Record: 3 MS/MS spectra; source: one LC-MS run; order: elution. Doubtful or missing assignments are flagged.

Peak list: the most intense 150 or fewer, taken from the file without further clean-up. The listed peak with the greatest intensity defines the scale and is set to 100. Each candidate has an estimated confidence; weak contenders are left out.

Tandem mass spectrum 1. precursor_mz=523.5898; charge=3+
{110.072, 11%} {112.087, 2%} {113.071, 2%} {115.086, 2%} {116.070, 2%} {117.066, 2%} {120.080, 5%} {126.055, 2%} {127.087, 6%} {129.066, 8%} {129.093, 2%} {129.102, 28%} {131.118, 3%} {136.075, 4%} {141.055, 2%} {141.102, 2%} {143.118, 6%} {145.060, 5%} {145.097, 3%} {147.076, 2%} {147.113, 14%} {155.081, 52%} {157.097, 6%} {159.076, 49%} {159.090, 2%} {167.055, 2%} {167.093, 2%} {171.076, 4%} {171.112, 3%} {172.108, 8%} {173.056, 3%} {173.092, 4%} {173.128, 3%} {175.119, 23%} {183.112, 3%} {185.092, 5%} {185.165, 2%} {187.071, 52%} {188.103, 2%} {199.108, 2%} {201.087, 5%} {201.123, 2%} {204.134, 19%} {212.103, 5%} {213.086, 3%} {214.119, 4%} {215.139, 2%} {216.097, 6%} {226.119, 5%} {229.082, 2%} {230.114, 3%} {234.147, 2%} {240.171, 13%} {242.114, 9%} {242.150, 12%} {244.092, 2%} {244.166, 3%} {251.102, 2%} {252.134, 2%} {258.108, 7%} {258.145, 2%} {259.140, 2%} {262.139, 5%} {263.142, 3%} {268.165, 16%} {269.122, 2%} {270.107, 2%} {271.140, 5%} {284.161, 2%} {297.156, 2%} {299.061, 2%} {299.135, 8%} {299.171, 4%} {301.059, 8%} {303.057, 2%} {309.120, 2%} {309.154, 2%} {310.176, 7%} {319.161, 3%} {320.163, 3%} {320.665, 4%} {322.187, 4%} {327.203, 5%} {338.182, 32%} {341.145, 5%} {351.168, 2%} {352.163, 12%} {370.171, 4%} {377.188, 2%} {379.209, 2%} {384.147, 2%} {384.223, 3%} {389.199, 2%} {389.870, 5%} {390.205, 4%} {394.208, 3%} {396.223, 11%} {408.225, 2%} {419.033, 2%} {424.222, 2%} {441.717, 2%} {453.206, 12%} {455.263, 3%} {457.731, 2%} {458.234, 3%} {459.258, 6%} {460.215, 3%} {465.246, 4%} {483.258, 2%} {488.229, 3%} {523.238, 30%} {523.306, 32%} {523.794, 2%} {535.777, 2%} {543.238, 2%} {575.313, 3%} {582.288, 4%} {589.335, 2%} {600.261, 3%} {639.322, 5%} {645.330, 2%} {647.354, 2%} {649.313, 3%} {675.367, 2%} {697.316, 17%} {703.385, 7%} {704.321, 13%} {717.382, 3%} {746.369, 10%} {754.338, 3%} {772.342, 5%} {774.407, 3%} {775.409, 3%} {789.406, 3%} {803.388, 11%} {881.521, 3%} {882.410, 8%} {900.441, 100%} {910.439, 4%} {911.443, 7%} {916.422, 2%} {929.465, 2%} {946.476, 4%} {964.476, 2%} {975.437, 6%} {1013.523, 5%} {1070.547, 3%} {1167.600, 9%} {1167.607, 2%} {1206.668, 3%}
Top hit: GEAGSPGIPGP(ox)KGEDGK (45%); alternatively something unlisted (55%)
Ion assignments:
mz,ion
147.113,y(1)
204.134,y(2)
319.161,y(3)
746.369,y(7)
803.388,y(8)
900.441,y(9)
1013.523,y(10)
1070.547,y(11)
535.777,y(11)++
1167.600,y(12)
187.071,b(2)
258.108,b(3)
129.102,y(1)-H2O
441.717,y(9)-H2O++
384.147,b(5)-H2O
159.076,a(2)
230.114,a(3)
216.097,int(AGS)
242.114,int(GSP)
268.165,int(PGI)
299.135,int(GSPG)
299.171,int(GP(ox)K)
396.223,int(PGP(ox)K)
543.238,int(P(ox)KGED)
582.288,int(PGP(ox)KGE)
600.261,int(P(ox)KGEDG)

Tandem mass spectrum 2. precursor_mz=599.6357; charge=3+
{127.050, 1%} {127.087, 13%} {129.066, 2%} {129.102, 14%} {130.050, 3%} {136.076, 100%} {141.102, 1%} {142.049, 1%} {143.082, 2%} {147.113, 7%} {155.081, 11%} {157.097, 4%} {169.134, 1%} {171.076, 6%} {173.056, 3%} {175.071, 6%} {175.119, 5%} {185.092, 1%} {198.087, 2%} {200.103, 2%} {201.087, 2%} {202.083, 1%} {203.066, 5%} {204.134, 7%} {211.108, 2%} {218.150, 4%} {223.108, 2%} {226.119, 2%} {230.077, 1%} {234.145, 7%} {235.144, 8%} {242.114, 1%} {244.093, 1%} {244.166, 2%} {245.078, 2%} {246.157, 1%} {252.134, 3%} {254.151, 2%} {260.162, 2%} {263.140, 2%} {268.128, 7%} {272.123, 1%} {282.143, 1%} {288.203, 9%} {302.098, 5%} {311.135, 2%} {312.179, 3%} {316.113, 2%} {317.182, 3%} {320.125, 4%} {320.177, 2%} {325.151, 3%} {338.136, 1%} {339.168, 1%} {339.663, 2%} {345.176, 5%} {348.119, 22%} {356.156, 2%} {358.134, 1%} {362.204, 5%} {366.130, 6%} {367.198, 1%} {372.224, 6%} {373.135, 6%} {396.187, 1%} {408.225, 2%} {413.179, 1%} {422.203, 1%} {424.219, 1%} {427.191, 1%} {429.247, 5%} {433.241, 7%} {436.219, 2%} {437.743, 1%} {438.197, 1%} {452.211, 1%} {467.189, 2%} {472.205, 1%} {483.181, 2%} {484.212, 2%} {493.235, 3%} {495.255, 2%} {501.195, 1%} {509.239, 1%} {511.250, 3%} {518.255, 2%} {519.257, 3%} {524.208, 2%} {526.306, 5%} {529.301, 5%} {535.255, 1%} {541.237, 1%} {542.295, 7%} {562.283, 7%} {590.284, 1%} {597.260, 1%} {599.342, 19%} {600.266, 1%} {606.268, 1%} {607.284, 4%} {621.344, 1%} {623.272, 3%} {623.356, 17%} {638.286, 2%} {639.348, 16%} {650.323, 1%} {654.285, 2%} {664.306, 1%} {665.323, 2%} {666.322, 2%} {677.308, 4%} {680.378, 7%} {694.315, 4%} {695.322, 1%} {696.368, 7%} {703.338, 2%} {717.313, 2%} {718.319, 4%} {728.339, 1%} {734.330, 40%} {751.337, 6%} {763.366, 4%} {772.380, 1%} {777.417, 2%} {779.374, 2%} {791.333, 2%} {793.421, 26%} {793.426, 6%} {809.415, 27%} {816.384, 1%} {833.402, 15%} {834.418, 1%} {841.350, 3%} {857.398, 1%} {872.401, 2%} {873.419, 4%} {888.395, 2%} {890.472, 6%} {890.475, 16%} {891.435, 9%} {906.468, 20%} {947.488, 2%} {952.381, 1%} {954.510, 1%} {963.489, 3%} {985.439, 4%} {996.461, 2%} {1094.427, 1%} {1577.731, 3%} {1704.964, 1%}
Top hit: VGPPGPSGNAGPP(ox)GPP(ox)GPAGK (70%); alternatively something unlisted (30%)
Ion assignments:
mz,ion
147.113,y(1)
204.134,y(2)
372.224,y(4)
429.247,y(5)
542.295,y(6)
639.348,y(7)
320.177,y(7)++
696.368,y(8)
809.415,y(9)
906.468,y(10)
963.489,y(11)
772.380,y(18)++
157.097,b(2)
254.151,b(3)
408.225,b(5)
763.366,b(9)
834.418,b(10)
891.435,b(11)
263.140,y(6)-NH3++
873.419,b(11)-H2O
129.102,a(2)
226.119,int(AGP)
242.114,int(GPS)
252.134,int(GPP)
268.128,int(GPP(ox))
325.151,int(GPP(ox)G)
339.168,int(PGPS)
356.156,int(PSGN)
396.187,int(PGPSG)
427.191,int(PSGNA)
436.219,int(PPGPS)
438.197,int(P(ox)GPP(ox)G)
484.212,int(PSGNAG)
535.255,int(PP(ox)GPP(ox)G)

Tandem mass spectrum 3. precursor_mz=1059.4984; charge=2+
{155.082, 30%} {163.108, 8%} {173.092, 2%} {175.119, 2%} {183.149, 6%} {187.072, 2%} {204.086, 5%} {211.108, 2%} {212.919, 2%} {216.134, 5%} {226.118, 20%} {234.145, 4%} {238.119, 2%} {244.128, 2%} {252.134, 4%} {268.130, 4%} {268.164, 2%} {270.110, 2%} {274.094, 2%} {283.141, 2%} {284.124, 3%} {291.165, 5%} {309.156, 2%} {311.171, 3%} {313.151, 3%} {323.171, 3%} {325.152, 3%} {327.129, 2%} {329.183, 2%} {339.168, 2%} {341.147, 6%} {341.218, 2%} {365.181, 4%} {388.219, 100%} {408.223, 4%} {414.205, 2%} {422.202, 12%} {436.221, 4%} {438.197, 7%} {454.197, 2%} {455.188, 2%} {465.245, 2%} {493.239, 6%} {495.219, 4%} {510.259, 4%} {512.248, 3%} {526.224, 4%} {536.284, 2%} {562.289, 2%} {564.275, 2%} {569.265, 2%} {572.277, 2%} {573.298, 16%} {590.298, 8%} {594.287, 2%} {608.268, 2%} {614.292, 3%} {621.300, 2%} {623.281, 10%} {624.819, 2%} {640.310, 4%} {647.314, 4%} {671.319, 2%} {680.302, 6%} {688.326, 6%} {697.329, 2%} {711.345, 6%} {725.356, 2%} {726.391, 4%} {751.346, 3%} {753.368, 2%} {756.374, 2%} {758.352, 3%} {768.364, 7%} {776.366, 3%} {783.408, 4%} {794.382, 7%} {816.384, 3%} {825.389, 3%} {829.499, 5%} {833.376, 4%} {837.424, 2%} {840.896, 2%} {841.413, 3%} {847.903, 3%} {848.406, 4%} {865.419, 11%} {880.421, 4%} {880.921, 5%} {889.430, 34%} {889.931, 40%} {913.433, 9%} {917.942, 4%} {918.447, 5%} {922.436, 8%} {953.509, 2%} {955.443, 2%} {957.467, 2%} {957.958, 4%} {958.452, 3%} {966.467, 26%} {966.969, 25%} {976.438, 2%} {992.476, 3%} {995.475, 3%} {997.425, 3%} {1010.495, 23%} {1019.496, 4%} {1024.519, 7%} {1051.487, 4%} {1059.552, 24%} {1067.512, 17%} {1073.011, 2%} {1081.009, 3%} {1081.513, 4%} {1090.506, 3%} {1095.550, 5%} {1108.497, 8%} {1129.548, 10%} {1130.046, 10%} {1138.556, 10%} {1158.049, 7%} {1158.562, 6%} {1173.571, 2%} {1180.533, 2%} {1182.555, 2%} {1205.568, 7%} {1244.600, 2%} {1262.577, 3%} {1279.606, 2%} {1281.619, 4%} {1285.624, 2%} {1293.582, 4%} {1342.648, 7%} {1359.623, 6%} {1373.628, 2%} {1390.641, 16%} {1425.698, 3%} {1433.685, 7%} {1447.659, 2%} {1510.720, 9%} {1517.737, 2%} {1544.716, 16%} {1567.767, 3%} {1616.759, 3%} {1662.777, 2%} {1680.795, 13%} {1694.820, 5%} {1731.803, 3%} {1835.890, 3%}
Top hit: no reliable match

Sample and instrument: The sample originates from Canis lupus familiaris. Experimental condition: strain: adipose-derived mesenchymal stem cells; material: secretome (conditioned culture medium); health: healthy donor; medium: serum-free DMEM low glucose, 48 h; extract: TCA/deoxycholate protein precipitation, trypsin digest. Proteolysis was carried out with trypsin. Measured on Q Exactive Plus.